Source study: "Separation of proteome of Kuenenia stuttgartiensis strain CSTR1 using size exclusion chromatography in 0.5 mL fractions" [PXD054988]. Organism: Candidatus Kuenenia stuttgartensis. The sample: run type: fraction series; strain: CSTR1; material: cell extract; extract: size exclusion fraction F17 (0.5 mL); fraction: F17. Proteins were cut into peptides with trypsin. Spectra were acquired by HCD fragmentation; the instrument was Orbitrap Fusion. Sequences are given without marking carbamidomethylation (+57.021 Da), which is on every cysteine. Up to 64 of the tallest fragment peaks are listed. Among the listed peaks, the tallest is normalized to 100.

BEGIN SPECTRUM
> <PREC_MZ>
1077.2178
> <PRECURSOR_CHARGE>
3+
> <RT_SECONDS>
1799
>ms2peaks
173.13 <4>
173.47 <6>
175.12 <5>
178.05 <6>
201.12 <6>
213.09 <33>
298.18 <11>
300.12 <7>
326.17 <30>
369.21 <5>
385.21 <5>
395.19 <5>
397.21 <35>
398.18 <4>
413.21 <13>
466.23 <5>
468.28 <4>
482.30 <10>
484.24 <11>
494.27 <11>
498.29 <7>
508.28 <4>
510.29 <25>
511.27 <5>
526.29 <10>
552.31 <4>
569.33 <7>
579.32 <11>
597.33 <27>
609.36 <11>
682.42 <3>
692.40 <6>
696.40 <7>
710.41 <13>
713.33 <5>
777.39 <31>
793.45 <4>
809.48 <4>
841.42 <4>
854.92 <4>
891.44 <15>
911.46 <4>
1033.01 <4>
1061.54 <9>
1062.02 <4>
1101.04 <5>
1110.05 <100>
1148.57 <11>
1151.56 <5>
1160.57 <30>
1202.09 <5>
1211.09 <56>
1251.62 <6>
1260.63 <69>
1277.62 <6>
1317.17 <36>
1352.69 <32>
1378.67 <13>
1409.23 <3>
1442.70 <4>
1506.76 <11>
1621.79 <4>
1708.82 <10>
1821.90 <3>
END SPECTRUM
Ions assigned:
175.12	y1 +R
494.27	y4 +GYV
777.39	y7 +PGE
891.44	y8 +N
1061.54	y10 +GI
1148.57	y11 +S
1277.62	y12 +E
1378.67	y13 +T
1506.76	y14 +K
1621.79	y15 +D
1708.82	y16 +S
854.92	y16++
1821.90	y17 +I
911.46	y17++
1033.01	y19++ +GW
1110.05	y21++ +PG
1160.57	y22++ +T
1211.09	y23++ +T
1260.63	y24++ +V
1317.17	y25++ +I
1352.69	y26++ +A
1409.23	y27++ +I
201.12	b2 +LS
298.18	b3 +P
413.21	b4 +D
526.29	b5 +I
597.33	b6 +A
710.41	b7 +I
809.48	b8 +V
1101.04	y21-H2O++
1151.56	y22-H2O++
1202.09	y23-H2O++
1251.62	y24-H2O++
395.19	b4-H2O
508.28	b5-H2O
579.32	b6-H2O
692.40	b7-H2O
173.13	a2
385.21	a4
498.29	a5
569.33	a6
682.42	a7
213.09	int. PD
300.12	int. SPD
326.17	int. PDI
397.21	int. PDIA
398.18	int. PGGW
510.29	int. PDIAI
511.27	int. PGGWI
609.36	int. PDIAIV
Candidate sequences:
1. LSPDIAIVTTPGGWISDKTESGINPGEGYVR, probability 99%
PTMs: none
Elemental formula: C143H225N37O48
Monoisotopic mass: 3228.6303 Da
Precursor mass error: +0.4 ppm
Backbone bonds with an ion: 22 of 30
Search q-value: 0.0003
Residues whose order the peaks leave open: L1-S2, P11-G12, G13-W14, G22-I23, P25-E27, G28-V30